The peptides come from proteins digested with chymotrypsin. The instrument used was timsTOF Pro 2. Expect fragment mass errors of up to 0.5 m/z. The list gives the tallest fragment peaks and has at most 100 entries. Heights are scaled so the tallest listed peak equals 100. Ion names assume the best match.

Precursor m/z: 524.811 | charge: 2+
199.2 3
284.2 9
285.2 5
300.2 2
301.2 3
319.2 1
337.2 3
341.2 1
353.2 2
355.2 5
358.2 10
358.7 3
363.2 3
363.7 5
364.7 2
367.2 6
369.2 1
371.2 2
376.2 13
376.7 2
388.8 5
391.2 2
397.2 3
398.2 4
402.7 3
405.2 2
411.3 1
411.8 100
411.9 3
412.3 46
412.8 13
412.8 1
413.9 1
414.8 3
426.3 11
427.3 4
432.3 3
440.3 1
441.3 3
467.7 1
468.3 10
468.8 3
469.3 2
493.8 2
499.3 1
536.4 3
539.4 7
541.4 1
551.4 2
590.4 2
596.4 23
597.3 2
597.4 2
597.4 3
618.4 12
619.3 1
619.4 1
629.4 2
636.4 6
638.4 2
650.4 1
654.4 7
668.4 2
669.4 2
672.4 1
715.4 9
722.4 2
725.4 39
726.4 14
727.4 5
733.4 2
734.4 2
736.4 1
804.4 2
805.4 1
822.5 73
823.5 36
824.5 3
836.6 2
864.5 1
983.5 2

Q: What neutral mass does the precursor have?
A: The expression (m/z − 1.00728) × 2 evaluates to 1047.607 Da.

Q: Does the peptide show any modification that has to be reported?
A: No, none.

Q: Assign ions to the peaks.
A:
- y8++ or b8++, 411.8
- y8, 822.5
- y7, 725.4
- y8 M+1, 823.5
- y7 M+1, 726.4
- y4, 426.3
- y9++, 468.3
- y5, 539.4
- y3, 355.2
- y4 M+1, 427.3
- y3-H2O, 337.2
- a2, 199.2
- a4, 353.2

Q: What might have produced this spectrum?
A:
1) LLPGELAKHA, secure

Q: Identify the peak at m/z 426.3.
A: Peak m/z 426.3 -> y4: the last 4 residues (AKHA), charge 1+.

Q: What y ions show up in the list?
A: y3, y4, y5, y7, y8 and y9.